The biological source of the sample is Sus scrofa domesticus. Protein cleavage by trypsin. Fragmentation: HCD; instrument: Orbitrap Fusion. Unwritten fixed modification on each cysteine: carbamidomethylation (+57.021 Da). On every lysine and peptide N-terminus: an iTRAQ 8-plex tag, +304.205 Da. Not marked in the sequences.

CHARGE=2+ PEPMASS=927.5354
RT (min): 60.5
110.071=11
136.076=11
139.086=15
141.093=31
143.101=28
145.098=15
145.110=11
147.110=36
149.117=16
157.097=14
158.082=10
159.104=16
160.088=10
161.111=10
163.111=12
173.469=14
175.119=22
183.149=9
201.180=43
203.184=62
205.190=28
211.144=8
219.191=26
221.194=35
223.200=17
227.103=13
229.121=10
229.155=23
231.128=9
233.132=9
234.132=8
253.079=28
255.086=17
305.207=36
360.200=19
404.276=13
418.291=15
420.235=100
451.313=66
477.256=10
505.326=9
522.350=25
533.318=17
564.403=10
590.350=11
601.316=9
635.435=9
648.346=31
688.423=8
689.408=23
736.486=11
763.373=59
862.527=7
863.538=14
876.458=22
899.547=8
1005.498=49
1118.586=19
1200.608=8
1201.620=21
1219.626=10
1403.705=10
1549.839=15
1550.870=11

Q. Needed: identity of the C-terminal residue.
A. K (lysine).

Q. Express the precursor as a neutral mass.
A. In daltons, 1853.056, from (m/z − 1.00728) × 2.

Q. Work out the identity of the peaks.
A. {"b1": 420.235, "y1": 451.313, "b4": 763.373, "b6": 1005.498, "b3": 648.346, "y2": 522.350, "b5": 876.458, "b8-18": 1201.620, "b7": 1118.586, "b2": 533.318, "y4": 736.486, "b8": 1219.626, "a2": 505.326, "y3": 635.435}

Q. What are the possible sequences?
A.
  DIDDLELTLAK	confident